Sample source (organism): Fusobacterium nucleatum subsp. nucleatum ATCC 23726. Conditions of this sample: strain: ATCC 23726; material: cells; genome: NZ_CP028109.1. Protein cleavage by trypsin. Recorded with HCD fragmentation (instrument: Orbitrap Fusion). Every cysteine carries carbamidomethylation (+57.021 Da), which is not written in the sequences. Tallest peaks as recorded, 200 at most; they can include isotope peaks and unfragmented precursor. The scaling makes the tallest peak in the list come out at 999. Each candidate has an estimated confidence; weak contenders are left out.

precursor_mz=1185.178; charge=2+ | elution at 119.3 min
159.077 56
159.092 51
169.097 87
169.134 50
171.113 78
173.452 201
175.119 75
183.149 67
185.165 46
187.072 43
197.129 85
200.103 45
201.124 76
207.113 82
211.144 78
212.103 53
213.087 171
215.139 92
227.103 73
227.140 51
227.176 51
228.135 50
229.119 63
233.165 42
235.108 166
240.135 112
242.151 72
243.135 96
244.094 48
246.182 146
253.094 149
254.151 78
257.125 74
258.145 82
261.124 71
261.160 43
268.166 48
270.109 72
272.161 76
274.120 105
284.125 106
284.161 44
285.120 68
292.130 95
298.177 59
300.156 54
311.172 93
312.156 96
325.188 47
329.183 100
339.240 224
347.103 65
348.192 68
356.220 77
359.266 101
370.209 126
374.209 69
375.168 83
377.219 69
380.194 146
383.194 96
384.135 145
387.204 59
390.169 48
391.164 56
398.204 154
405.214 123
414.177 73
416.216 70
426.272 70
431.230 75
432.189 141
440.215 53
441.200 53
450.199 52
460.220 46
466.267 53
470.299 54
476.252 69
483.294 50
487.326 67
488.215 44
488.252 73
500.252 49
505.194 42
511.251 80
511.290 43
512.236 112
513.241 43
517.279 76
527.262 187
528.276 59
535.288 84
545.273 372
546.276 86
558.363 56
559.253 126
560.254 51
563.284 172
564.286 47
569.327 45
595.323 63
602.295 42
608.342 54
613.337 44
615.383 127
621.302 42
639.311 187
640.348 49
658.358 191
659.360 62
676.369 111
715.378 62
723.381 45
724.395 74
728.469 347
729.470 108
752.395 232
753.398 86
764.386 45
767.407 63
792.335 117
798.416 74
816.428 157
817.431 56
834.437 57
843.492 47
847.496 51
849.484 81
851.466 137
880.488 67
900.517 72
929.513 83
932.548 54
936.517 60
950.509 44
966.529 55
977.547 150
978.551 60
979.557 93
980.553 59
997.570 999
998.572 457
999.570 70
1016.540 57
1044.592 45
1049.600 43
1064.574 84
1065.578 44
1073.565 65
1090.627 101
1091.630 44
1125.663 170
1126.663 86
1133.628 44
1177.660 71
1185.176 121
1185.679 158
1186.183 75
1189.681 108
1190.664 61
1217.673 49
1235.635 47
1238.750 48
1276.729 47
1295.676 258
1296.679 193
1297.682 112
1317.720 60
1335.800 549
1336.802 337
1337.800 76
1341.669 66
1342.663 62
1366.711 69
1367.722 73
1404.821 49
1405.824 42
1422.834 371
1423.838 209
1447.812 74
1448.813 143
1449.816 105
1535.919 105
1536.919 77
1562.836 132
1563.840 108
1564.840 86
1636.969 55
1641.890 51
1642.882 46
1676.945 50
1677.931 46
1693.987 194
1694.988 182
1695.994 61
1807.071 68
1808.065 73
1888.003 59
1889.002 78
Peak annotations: y2 +VK at 246.18, y3 +I at 359.27, y4 +Q at 487.33, y5 +A at 558.36, y6 +G at 615.38, y7 +L at 728.47, y8 +D at 843.49, y9 +G at 900.52, y10 +P at 997.57, y11 +K at 1125.66, y12 +L at 1238.75, y13 +P at 1335.80, y14 +S at 1422.83, y15 +L at 1535.92, y16 +T at 1636.97, y17 +G at 1693.99, y17(2+) at 847.50, y18 +L at 1807.07, y21(2+) +GSF at 1049.60, b2 +SA at 159.08, b3 +I at 272.16, b4 +G at 329.18, b5 +S at 416.22, b6 +F at 563.28, b7 +L at 676.37, b9 +GT at 834.44, b17 at 1641.89, y4-NH3 at 470.30, y10-H2O at 979.56, y14-H2O at 1404.82, b3-H2O at 254.15, b4-H2O at 311.17, b5-H2O at 398.20, b6-H2O at 545.27, b7-H2O at 658.36, b8-H2O at 715.38, b9-H2O at 816.43, b10-H2O at 929.51, b11-H2O at 1016.54, a6 at 535.29, precursor(2+) at 1185.18, int IG at 171.11, int PL-CO at 183.15, int TL-H2O at 197.13, int AQ at 200.10, int LS at 201.12, int SF-CO at 207.11, int PL at 211.14, int TL at 215.14, int DL at 229.12, int FL-CO at 233.17, int SF at 235.11, int IGS-H2O at 240.14, int QI at 242.15, int GAQ at 257.13, int IGS at 258.15, int FL at 261.16, int PGD at 270.11, int GSF-H2O at 274.12, int GSF at 292.13, int LSP at 298.18, int PLK at 339.24, int SFL at 348.19, int LGAQ at 370.21, int PGDL at 383.19, int IGSF at 405.21, int SPLK at 426.27, int PGDLG at 440.22, int PGDLGA at 511.25, int PLKPGD at 608.34, b6-H2O isotope at 546.28, b6 isotope at 564.29, b7-H2O isotope at 659.36, y7 isotope at 729.47, b9-H2O isotope at 817.43, y10-H2O isotope at 980.55, y10 isotope at 998.57, y10 2nd isotope at 999.57, y11 isotope at 1126.66, precursor(2+) isotope at 1185.68, precursor(2+) 2nd isotope at 1186.18, y13 isotope at 1336.80, y13 2nd isotope at 1337.80, y14-H2O isotope at 1405.82, y14 isotope at 1423.84, y15 isotope at 1536.92, b17 isotope at 1642.88, y17 isotope at 1694.99, y17 2nd isotope at 1695.99, y18 isotope at 1808.07
Plausible peptides:
- SAIGSFLGTLSPLKPGDLGAQIVK (prob. 0.99)
PTMs: none | Elemental formula: C108H181N27O32 | Share of listed intensity explained: 55% | Bond coverage: 21 of 23 | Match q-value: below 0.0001 | Organism: Fusobacterium nucleatum | Precursor neutral mass: 2368.341 Da